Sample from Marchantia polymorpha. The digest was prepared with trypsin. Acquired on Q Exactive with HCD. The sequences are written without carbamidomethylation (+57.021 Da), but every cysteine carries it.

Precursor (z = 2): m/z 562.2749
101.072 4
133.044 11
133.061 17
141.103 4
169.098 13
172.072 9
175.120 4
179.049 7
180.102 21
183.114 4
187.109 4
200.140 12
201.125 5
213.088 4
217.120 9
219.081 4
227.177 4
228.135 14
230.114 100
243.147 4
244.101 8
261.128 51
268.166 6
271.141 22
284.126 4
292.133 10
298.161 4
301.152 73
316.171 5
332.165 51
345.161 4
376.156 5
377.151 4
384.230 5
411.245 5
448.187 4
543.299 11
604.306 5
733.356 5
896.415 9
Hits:
- INYEDGEKR	moderate, 65%
Fragment assignments:
101.072 4 unknown
133.044 11 unknown
133.061 17 unknown
141.103 4 unknown
169.098 13 unknown
172.072 9 unknown
175.120 4 y1
179.049 7 unknown
180.102 21 unknown
183.114 4 unknown
187.109 4 unknown
200.140 12 a2
201.125 5 unknown
213.088 4 unknown
217.120 9 unknown
219.081 4 unknown
227.177 4 unknown
228.135 14 b2
230.114 100 unknown
243.147 4 unknown
244.101 8 unknown
261.128 51 unknown
268.166 6 unknown
271.141 22 unknown
284.126 4 unknown
292.133 10 unknown
298.161 4 unknown
301.152 73 unknown
316.171 5 unknown
332.165 51 unknown
345.161 4 unknown
376.156 5 unknown
377.151 4 unknown
384.230 5 unknown
411.245 5 unknown
448.187 4 unknown
543.299 11 unknown
604.306 5 y5
733.356 5 y6
896.415 9 y7